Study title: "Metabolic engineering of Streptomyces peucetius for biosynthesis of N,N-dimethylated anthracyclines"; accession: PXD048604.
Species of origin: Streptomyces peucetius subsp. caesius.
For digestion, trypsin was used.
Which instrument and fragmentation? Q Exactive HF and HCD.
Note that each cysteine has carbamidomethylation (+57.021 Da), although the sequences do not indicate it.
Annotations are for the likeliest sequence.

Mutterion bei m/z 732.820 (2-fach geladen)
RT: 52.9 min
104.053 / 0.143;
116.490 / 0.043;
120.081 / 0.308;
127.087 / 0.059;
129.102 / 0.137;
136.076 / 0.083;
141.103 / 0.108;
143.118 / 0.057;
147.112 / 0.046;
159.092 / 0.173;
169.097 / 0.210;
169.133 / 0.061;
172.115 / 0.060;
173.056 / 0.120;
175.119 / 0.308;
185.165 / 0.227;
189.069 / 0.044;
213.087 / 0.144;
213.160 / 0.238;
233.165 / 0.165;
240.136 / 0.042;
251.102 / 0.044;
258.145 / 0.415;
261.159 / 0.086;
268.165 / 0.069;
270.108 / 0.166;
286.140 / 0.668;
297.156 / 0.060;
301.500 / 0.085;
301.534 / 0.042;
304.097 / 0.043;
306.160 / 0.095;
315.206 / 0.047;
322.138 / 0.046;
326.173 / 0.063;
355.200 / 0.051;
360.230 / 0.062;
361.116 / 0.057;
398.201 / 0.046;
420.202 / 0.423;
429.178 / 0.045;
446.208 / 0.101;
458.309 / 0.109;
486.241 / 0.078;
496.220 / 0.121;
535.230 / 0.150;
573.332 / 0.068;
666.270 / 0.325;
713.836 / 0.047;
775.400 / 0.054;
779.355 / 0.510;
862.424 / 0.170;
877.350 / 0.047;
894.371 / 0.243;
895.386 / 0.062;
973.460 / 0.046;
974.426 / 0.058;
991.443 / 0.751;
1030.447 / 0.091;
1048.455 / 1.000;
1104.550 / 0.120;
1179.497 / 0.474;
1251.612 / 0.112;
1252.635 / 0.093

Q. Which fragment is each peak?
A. 104.053 -> immonium M | 173.056 -> b2 | 175.119 -> y1 | 189.069 -> int. MG | 213.087 -> int. PD | 258.145 -> a3 | 270.108 -> int. GPD | 286.140 -> b3 | 306.160 -> y2 | 326.173 -> int. PDL | 361.116 -> int. MDN | 420.202 -> y3 | 496.220 -> y8++ | 535.230 -> y4 | 666.270 -> y5 | 779.355 -> y6 | 877.350 -> y7-NH3 | 991.443 -> y8 | 1030.447 -> y9-H2O | 1048.455 -> y9 | 1179.497 -> y10

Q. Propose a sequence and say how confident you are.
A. DGIMGPDLMDNMR
Conf.: 99%
Other contenders: none